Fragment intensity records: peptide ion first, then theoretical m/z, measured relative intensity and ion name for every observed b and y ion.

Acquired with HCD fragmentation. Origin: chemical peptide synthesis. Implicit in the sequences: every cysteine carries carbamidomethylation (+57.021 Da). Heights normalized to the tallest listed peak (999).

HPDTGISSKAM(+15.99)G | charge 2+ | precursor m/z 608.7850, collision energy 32
picco 223.075 int. 291 = y2
picco 235.119 int. 999 = b2
picco 294.112 int. 261 = y3
picco 350.146 int. 64 = b3
picco 422.207 int. 119 = y4
picco 451.194 int. 38 = b4
picco 497.751 int. 156 = b10^2
picco 509.239 int. 114 = y5
picco 540.255 int. 419 = y11^2
picco 571.269 int. 138 = b11^2
picco 596.271 int. 266 = y6
picco 621.299 int. 106 = b6
picco 708.331 int. 105 = b7
picco 709.355 int. 81 = y7
picco 766.376 int. 124 = y8
picco 795.363 int. 104 = b8
picco 867.424 int. 293 = y9
picco 923.458 int. 106 = b9
picco 982.451 int. 300 = y10
picco 1079.504 int. 344 = y11

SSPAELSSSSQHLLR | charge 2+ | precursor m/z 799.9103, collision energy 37
picco 175.071 int. 33 = b2
picco 175.119 int. 135 = y1
picco 272.124 int. 33 = b3
picco 288.203 int. 89 = y2
picco 343.161 int. 66 = b4
picco 401.287 int. 92 = y3
picco 420.738 int. 6 = y7^2
picco 464.254 int. 8 = y8^2
picco 472.204 int. 61 = b5
picco 507.770 int. 32 = y9^2
picco 538.346 int. 108 = y4
picco 564.312 int. 24 = y10^2
picco 585.288 int. 21 = b6
picco 628.833 int. 28 = y11^2
picco 664.352 int. 30 = y12^2
picco 666.405 int. 43 = y5
picco 712.878 int. 96 = y13^2
picco 753.437 int. 130 = y6
picco 840.469 int. 216 = y7
picco 927.501 int. 423 = y8
picco 1014.533 int. 999 = y9
picco 1127.617 int. 529 = y10
picco 1256.659 int. 270 = y11
picco 1327.696 int. 160 = y12
picco 1424.749 int. 51 = y13

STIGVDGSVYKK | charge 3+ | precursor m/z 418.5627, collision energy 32
picco 147.113 int. 305 = y1
picco 189.087 int. 371 = b2
picco 269.173 int. 23 = y4^2
picco 275.208 int. 312 = y2
picco 312.689 int. 22 = y5^2
picco 341.200 int. 68 = y6^2
picco 359.193 int. 16 = b4
picco 398.714 int. 111 = y7^2
picco 438.271 int. 445 = y3
picco 448.248 int. 102 = y8^2
picco 476.759 int. 228 = y9^2
picco 533.301 int. 31 = y10^2
picco 537.340 int. 148 = y4
picco 624.372 int. 108 = y5
picco 681.393 int. 475 = y6
picco 796.420 int. 999 = y7
picco 895.488 int. 87 = y8
picco 952.510 int. 509 = y9

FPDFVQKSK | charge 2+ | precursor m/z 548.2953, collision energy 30
picco 147.113 int. 40 = y1
picco 234.145 int. 72 = y2
picco 245.128 int. 62 = b2
picco 360.155 int. 118 = b3
picco 362.240 int. 47 = y3
picco 368.721 int. 20 = y6^2
picco 426.235 int. 43 = y7^2
picco 474.761 int. 999 = y8^2
picco 490.298 int. 66 = y4
picco 507.224 int. 20 = b4
picco 589.367 int. 96 = y5
picco 606.292 int. 19 = b5
picco 734.351 int. 33 = b6
picco 736.435 int. 167 = y6
picco 851.462 int. 332 = y7
picco 862.446 int. 19 = b7
picco 948.515 int. 134 = y8

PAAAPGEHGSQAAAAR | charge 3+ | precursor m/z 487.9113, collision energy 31
picco 169.097 int. 227 = b2
picco 175.119 int. 36 = y1
picco 240.134 int. 190 = b3
picco 311.171 int. 89 = b4
picco 366.177 int. 44 = b8^2
picco 388.230 int. 31 = y4
picco 394.688 int. 25 = b9^2
picco 434.723 int. 117 = y9^2
picco 459.267 int. 34 = y5
picco 527.755 int. 32 = y11^2
picco 576.281 int. 999 = y12^2
picco 611.800 int. 205 = y13^2
picco 647.318 int. 358 = y14^2
picco 674.358 int. 95 = y7
picco 682.837 int. 391 = y15^2
picco 731.379 int. 144 = y8
picco 868.438 int. 62 = y9

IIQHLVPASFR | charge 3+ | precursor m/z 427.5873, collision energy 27
picco 175.119 int. 55 = y1
picco 227.175 int. 58 = b2
picco 246.650 int. 16 = b4^2
picco 289.158 int. 411 = y5^2
picco 303.192 int. 52 = b5^2
picco 322.187 int. 13 = y2
picco 352.726 int. 6 = b6^2
picco 409.219 int. 142 = y3
picco 463.764 int. 88 = y8^2
picco 480.257 int. 210 = y4
picco 492.293 int. 229 = b4
picco 527.793 int. 16 = y9^2
picco 577.309 int. 999 = y5
picco 584.335 int. 46 = y10^2
picco 605.377 int. 245 = b5
picco 676.378 int. 75 = y6
picco 704.445 int. 88 = b6
picco 789.462 int. 70 = y7
picco 926.521 int. 21 = y8

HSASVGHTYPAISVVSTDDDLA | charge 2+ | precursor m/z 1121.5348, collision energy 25
picco 225.098 int. 105 = b2
picco 296.135 int. 50 = b3
picco 383.167 int. 33 = b4
picco 482.236 int. 66 = b5
picco 539.257 int. 44 = b6
picco 548.220 int. 30 = y5
picco 554.762 int. 56 = b11^2
picco 611.304 int. 75 = b12^2
picco 649.268 int. 55 = y6
picco 654.820 int. 176 = b13^2
picco 676.316 int. 118 = b7
picco 704.354 int. 117 = b14^2
picco 736.300 int. 307 = y7
picco 753.889 int. 319 = b15^2
picco 777.364 int. 130 = b8
picco 797.405 int. 102 = b16^2
picco 835.368 int. 149 = y8
picco 905.442 int. 212 = b18^2
picco 934.436 int. 52 = y9
picco 940.427 int. 645 = b9
picco 962.955 int. 198 = b19^2
picco 1020.469 int. 999 = b20^2
picco 1021.468 int. 96 = y10
picco 1077.011 int. 720 = b21^2
picco 1108.517 int. 152 = b11
picco 1134.552 int. 49 = y11
picco 1221.601 int. 518 = b12
picco 1302.642 int. 327 = y13
picco 1308.633 int. 118 = b13
picco 1407.702 int. 353 = b14
picco 1465.706 int. 63 = y14
picco 1506.770 int. 614 = b15
picco 1593.802 int. 54 = b16

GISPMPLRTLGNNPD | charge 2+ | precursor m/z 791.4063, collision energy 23
picco 171.113 int. 66 = b2
picco 231.098 int. 999 = y2
picco 258.145 int. 82 = b3
picco 345.140 int. 118 = y3
picco 355.198 int. 25 = b4
picco 459.183 int. 18 = y4
picco 486.238 int. 57 = b5
picco 516.205 int. 56 = y5
picco 548.791 int. 88 = y10^2
picco 583.291 int. 9 = b6
picco 614.311 int. 23 = y11^2
picco 619.340 int. 13 = b12^2
picco 629.289 int. 24 = y6
picco 662.838 int. 532 = y12^2
picco 676.361 int. 116 = b13^2
picco 696.375 int. 18 = b7
picco 706.354 int. 272 = y13^2
picco 724.888 int. 29 = b14^2
picco 730.337 int. 16 = y7
picco 852.476 int. 26 = b8
picco 886.438 int. 32 = y8
picco 953.524 int. 35 = b9
picco 999.522 int. 14 = y9
picco 1066.608 int. 115 = b10
picco 1096.575 int. 334 = y10
picco 1123.629 int. 43 = b11
picco 1227.615 int. 31 = y11
picco 1237.672 int. 111 = b12
picco 1324.668 int. 125 = y12
picco 1351.715 int. 434 = b13
picco 1411.700 int. 26 = y13